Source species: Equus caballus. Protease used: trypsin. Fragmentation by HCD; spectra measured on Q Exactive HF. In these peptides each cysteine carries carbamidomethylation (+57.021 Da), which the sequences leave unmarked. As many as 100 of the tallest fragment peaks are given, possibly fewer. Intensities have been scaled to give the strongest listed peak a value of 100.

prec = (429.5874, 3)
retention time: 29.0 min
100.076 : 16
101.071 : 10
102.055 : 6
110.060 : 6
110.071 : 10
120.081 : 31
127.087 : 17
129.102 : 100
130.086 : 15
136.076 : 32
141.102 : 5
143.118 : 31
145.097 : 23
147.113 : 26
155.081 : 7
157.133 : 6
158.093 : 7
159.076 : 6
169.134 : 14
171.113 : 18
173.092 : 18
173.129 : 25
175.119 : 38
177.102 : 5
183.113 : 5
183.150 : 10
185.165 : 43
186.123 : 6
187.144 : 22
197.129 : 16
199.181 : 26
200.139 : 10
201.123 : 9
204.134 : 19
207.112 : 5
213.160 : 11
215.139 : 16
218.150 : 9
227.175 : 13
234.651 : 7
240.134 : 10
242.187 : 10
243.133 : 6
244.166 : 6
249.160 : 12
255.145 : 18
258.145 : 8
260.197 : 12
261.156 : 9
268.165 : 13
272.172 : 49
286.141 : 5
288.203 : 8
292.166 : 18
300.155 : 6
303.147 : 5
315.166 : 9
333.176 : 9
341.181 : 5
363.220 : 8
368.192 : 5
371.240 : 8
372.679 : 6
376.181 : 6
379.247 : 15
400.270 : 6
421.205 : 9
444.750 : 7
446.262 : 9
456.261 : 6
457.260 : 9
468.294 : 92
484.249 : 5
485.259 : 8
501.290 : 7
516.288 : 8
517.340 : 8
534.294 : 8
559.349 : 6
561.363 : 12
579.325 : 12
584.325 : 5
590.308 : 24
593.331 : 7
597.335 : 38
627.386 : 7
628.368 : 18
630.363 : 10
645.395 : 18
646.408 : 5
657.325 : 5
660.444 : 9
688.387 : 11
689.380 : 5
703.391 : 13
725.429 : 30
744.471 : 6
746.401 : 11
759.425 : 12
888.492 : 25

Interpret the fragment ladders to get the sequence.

The 3+ precursor at m/z 429.5874 corresponds to a neutral mass of 1285.740 Da.

y series from the C-terminal end, starting value H2O + H+ (19.018):
y1 175.119: +156.101 = R
y2 272.172: +97.053 = P
y3 371.240: +99.068 = V
y4 468.294: +97.054 = P
y5 597.335: +129.041 = E
y6 725.429: +128.094 = K
y7 888.492: +163.063 = Y
Last y ion to MH+: 398.26 = an unread stretch

What the steps support is <gap 398.26>YKEPVPR; they leave the rest open.

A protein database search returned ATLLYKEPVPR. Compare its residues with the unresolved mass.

- ATLL: calculated 398.253, observed 398.26
Calculated mass 1285.739 Da; observed 1285.740 Da.

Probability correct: 99%
Ions assigned: {"y4+": 468.294, "y2+": 272.172, "y1+": 175.119, "y5+": 597.335, "Imm-Y": 136.076, "y6+": 725.429, "y7+": 888.492, "a2+": 145.097, "b2+": 173.092, "y2-NH3+": 255.145, "b3-H2O+": 268.165, "y5-H2O+": 579.325, "internal YKE": 421.205, "y3+": 371.240, "internal LYKE": 534.294, "y6++": 363.220, "y8++": 501.290, "b2-H2O+": 155.081, "y7++": 444.750, "y4++": 234.651, "y1-NH3+": 158.093, "Imm-E": 102.055, "y3++": 186.123}